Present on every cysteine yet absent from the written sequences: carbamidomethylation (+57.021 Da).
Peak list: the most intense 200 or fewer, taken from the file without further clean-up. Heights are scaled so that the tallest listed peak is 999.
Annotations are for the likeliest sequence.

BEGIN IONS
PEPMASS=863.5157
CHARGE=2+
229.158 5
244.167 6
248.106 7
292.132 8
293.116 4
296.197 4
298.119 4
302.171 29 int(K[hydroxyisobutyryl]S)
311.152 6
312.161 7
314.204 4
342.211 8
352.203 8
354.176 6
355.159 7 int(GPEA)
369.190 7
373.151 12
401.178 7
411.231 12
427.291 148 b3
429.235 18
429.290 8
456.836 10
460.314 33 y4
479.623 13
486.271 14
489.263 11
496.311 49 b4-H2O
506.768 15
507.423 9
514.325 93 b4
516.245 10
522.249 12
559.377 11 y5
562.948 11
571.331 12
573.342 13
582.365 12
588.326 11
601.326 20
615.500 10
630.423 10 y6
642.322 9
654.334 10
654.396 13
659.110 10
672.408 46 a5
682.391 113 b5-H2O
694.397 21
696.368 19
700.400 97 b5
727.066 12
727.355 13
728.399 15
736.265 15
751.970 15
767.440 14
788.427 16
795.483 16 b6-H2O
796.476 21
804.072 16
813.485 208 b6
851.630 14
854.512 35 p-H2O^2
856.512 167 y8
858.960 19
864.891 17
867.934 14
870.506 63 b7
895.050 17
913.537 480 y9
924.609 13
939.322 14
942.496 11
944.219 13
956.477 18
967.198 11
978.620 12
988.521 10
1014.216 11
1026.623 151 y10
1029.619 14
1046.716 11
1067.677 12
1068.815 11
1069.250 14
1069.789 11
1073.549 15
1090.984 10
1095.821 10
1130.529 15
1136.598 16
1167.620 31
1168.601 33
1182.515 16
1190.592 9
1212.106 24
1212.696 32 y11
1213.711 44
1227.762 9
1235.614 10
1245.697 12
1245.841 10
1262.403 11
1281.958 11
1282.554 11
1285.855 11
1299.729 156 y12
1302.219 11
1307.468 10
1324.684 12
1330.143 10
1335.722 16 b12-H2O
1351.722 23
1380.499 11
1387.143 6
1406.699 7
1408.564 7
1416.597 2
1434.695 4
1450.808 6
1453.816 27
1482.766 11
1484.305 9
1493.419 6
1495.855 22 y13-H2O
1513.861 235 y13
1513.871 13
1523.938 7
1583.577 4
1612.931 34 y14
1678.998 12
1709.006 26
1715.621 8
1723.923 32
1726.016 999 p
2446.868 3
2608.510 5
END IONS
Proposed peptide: IVK[hydroxyisobutyryl]SWLGPEAVSLLK - 0.90
Calculated mass: 1725.0077 Da | Precursor error: +5.3 ppm | Matched intensity: 70% | Backbone bonds with an ion: 10 of 14 | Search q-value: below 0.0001 | Neutral mass: 1725.017 Da | Order not shown by the fragments: P8-E9, S12-K15

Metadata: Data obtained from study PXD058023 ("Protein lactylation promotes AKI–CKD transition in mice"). The sample was sourced from Mus musculus. The sample: material: kidney. Enzymatic digestion was performed using trypsin. Acquisition instrument: timsTOF Pro. Charge deconvolution was applied to those fragments whose charge was readable.